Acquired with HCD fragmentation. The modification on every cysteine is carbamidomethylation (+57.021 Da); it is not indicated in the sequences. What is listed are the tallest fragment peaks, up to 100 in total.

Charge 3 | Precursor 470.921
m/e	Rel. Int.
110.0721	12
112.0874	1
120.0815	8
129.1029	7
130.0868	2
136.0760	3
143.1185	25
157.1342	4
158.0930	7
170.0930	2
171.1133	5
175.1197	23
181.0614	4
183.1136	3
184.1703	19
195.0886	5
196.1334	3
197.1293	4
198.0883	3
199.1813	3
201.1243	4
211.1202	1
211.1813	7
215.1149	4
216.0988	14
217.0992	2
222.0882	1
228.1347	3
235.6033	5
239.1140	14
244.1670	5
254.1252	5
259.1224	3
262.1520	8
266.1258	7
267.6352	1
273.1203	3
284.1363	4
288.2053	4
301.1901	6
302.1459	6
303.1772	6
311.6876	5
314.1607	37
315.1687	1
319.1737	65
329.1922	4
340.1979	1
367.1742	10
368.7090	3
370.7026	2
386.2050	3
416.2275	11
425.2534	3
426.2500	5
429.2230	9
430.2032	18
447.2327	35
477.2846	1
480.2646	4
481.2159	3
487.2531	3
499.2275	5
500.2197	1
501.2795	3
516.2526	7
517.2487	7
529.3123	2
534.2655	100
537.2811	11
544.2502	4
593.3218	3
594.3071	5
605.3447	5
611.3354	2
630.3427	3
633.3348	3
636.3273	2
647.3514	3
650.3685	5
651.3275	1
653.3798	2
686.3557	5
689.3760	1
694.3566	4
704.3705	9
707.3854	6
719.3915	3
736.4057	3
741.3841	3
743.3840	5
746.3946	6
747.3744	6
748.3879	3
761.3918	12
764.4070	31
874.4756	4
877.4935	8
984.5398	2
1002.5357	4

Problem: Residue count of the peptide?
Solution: 14 residues long.

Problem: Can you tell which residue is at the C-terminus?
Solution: The residue is arginine (R).

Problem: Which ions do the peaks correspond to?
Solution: 175.1197 is y1 +R, 262.1520 is y2 +S, 319.1737 is y3 +G, 447.2327 is y4 +Q, 534.2655 is y5 +S, 267.6352 is y5++, 647.3514 is y6 +L, 704.3705 is y7 +G, 761.3918 is y8 +G, 874.4756 is y9 +L, 1002.5357 is y10 +Q, 171.1133 is b2 +GL, 537.2811 is b5 +THQ, 650.3685 is b6 +L, 707.3854 is b7 +G, 764.4070 is b8 +G, 877.4935 is b9 +L, 158.0930 is y1-NH3, 302.1459 is y3-NH3, 429.2230 is y4-H2O, 430.2032 is y4-NH3, 215.1149 is y4-H2O++, 516.2526 is y5-H2O, 259.1224 is y5-NH3++, 686.3557 is y7-H2O, 743.3840 is y8-H2O, 633.3348 is b6-NH3, 689.3760 is b7-H2O, 746.3946 is b8-H2O, 747.3744 is b8-NH3, 143.1185 is a2, 244.1670 is a3, 183.1136 is int(LS-H2O), 198.0883 is int(SQ-H2O), 201.1243 is int(LS), 211.1202 is int(TH-CO), 216.0988 is int(SQ), 228.1347 is int(LGG), 239.1140 is int(TH), 266.1258 is int(HQ), 273.1203 is int(SQG), 315.1687 is int(GGLS), 367.1742 is int(THQ), 386.2050 is int(GLSQ), 110.0721 is immonium H, 112.0874 is immonium R-NH3

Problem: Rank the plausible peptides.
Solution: GLTHQLGGLSQGSR
Probability correct: 0.99

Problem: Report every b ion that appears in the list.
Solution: b2, b5, b6, b7, b8 and b9.

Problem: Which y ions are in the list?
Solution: y1, y2, y3, y4, y5, y6, y7, y8, y9 and y10.

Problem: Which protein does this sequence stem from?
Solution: NF-kappa-B-activating protein (NKAP, Q8N5F7), residues 55 to 68.